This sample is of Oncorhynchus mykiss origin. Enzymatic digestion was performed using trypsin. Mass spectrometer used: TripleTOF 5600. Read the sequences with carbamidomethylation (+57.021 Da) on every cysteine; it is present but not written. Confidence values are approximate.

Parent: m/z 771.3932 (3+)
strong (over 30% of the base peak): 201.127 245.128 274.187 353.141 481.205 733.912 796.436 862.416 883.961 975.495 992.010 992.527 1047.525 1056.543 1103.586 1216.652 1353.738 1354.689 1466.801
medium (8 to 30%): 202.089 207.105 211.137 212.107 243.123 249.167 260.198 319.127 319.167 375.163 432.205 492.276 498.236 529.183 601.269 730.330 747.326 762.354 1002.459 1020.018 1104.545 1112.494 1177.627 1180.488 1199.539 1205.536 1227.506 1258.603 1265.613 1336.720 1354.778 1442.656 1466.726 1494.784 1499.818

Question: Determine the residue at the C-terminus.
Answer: That is arginine (R).

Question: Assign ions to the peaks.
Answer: 274.187 (y2+), 201.127 (b2+), 1353.738 (y11+), 862.416 (y7+), 1216.652 (y10+), 1047.525 (y18-H2O++), 992.010 (y17++), 1056.543 (y18++), 1103.586 (y9+), 975.495 (y8+), 1466.801 (y12+), 883.961 (y15++), 733.912 (y12++), 747.326 (b7+), 1020.018 (b18++), 1104.545 (y19-NH3++), 1336.720 (y11-NH3+)

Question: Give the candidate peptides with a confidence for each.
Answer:
1. SLESENSVLHLQISEKEDVR (confidence 0.99)

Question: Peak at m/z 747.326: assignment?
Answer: The identity of the m/z 747.326 peak is b7+: the first 7 residues (SLESENS), charge 1+.

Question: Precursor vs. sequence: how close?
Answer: Expected m/z 771.3958; deviation -3.4 ppm.